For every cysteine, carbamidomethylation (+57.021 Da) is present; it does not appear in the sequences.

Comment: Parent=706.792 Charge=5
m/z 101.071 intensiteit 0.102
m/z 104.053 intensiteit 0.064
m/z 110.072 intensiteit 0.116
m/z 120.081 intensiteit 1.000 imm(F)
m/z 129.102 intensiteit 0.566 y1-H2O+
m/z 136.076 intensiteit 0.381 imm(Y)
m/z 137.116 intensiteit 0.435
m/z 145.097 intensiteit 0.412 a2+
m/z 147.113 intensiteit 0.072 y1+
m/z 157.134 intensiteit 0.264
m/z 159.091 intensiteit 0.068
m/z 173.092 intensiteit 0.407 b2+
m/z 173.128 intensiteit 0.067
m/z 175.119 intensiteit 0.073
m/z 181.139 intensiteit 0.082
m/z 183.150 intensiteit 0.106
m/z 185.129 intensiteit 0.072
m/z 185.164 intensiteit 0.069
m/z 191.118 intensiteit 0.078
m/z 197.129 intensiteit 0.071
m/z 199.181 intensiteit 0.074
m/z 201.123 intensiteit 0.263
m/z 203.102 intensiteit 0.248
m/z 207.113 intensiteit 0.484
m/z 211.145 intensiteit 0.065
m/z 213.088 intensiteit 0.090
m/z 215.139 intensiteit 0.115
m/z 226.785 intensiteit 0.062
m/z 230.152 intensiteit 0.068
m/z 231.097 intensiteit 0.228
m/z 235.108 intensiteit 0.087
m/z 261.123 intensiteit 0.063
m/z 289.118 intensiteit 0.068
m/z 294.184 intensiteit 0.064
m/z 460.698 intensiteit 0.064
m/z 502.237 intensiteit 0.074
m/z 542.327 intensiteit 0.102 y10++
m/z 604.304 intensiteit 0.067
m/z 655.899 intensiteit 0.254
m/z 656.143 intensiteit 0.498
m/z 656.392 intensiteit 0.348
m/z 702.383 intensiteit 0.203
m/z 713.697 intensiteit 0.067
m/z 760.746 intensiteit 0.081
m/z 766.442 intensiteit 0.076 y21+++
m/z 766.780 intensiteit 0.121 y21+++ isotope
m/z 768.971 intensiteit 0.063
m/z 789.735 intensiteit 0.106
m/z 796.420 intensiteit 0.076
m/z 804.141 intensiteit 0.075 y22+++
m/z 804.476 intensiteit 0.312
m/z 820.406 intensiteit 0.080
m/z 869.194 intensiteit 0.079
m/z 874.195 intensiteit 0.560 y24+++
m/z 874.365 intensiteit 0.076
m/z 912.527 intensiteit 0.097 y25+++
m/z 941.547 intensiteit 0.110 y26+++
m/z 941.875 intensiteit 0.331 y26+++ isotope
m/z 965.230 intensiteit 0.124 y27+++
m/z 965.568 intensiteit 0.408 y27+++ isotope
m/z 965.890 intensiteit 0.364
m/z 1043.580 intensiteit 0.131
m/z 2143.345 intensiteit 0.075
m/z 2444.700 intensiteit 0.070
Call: TATESFASDPILYRPVAVALDTKGPEIRTGLIK (0.90)
Mods: none
Formula: C159H261N41O49
Theoretical neutral mass: 3528.9192 Da
Matched intensity: 42%
Bonds covered: 9 of 32
Residues the ladder does not order: T1-A2, T3-F6, P10-I11, Y13-K23, G24-I32

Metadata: Sample from Homo sapiens. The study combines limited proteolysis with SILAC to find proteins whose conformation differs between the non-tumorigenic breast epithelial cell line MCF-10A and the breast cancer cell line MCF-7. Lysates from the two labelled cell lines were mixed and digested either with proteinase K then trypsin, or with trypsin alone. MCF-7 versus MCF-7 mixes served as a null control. Recorded for this sample: strain: MCF-7; material: cell lysate; method: SILAC, Q Exactive; silac pair: MCF-7 vs MCF-7 control. Peptides were generated by digestion with trypsin. MS2 fragmentation method: HCD.